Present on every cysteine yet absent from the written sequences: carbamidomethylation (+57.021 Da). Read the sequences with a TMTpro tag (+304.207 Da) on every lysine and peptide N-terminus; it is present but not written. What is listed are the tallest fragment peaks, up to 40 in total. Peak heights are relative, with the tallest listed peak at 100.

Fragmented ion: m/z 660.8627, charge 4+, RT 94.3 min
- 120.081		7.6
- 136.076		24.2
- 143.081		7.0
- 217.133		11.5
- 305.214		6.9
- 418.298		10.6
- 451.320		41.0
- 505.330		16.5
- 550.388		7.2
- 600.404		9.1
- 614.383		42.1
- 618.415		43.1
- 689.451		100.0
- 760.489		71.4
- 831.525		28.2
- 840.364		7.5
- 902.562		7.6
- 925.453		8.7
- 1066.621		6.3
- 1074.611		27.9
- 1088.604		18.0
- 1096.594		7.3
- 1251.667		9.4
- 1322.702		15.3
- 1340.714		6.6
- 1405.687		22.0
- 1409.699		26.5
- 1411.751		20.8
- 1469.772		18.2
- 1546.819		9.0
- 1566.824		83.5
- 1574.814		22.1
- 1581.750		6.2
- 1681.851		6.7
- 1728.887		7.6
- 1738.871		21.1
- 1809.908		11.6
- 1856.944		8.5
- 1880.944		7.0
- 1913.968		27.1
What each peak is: none
Putative peptide: unassigned

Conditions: Taxon: Rattus norvegicus. Recorded for this sample: material: hippocampus; time: aged (70 weeks old at start); tmt mix: ethanol gavage and water gavage rats; fraction: 16. The sample was digested using trypsin. Data were collected on Q Exactive HF.